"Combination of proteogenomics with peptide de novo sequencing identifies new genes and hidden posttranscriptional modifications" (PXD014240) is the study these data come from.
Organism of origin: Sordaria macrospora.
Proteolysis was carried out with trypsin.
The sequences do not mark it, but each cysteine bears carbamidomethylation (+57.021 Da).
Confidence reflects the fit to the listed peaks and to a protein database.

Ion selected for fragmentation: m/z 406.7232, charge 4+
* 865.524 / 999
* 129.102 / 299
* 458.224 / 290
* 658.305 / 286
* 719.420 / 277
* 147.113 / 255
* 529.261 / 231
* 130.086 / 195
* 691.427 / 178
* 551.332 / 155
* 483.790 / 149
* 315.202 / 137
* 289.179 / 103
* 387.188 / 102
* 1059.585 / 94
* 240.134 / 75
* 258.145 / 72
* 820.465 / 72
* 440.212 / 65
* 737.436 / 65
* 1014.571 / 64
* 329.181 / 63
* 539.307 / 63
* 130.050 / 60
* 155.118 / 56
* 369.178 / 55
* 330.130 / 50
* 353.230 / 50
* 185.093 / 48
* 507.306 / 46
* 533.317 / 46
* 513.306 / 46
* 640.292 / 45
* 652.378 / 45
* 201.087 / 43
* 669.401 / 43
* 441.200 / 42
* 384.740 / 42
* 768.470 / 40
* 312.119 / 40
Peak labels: 147.11 = y1, 315.20 = y3, 513.31 = y5, 669.40 = y6, 768.47 = y7, 384.74 = y7(2+), 865.52 = y8, 289.18 = y8(3+), 483.79 = y9(2+), 258.15 = b2, 387.19 = b3, 458.22 = b4, 529.26 = b5, 658.31 = b6, 129.10 = y1-H2O, 130.09 = y1-NH3, 652.38 = y6-NH3, 539.31 = y10-H2O(2+), 240.13 = b2-H2O, 369.18 = b3-H2O, 185.09 = b3-H2O(2+), 440.21 = b4-H2O, 441.20 = b4-NH3, 640.29 = b6-H2O, 201.09 = EA internal, 312.12 = EEA-H2O internal, 330.13 = EEA internal, 353.23 = PVR internal, 551.33 = PVRPT internal
Ranking:
1) KEEAAETPVRPTPAK - 99%
Molecular formula: C70H118N20O24
Monoisotopic mass: 1622.8628 Da
Bonds covered: 11 of 14
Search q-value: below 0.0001
Source protein: PH domain-containing protein (SMACR_00211, A0A8S9A1B3)
Position in protein: 323-337
Species: Sordaria macrospora
Residues the ladder does not order: K1-E2, P11-T12, P13-A14